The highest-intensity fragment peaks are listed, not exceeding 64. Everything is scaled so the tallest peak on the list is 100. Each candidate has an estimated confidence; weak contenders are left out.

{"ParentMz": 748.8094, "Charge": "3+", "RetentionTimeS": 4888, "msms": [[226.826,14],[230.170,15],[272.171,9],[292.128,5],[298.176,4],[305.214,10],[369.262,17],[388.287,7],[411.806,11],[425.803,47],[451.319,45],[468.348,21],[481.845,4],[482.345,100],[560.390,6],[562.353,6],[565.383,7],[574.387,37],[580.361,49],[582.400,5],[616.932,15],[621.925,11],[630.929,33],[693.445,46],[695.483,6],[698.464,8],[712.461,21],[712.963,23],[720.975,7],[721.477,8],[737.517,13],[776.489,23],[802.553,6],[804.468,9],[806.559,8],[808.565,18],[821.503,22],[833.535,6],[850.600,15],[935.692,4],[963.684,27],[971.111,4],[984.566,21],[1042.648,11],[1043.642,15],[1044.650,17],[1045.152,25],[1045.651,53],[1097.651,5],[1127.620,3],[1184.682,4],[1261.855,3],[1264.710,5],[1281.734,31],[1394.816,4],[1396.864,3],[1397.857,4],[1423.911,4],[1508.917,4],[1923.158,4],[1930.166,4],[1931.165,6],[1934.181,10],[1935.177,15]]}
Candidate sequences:
#1 (+304.21)-K(+304.21)LLPSLYQLEK(+304.21)	99%
Modifications: a TMTpro tag on the N-terminus, a TMTpro tag on K1 and a TMTpro tag on K11; Formula: C87[13C]21H181N17[15N]6O26; Calculated mass: 2243.4075 Da; Share of listed intensity explained: 64%; Bonds covered: 10 of 10; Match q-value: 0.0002; Residues the ladder does not order: none
Explained peaks:
internal YQ	292.13
internal LPS	298.18
tag ion	305.21
b1^2	369.26
b2^2	425.80
y1	451.32
b3^2	482.35
y2-18	562.35
b5-18^2	565.38
b5^2	574.39
y2	580.36
b6-18^2	621.93
b6^2	630.93
y3	693.45
b7^2	712.46
b7^2+i	712.96
b1	737.52
b8^2	776.49
y4	821.50
b2	850.60
a3	935.69
b3	963.68
y5	984.57
y6	1097.65
y7	1184.68
y8-17	1264.71
y8	1281.73
y9	1394.82
b7	1423.91

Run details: The sample was digested using trypsin. The measurements were made on Orbitrap Fusion Lumos.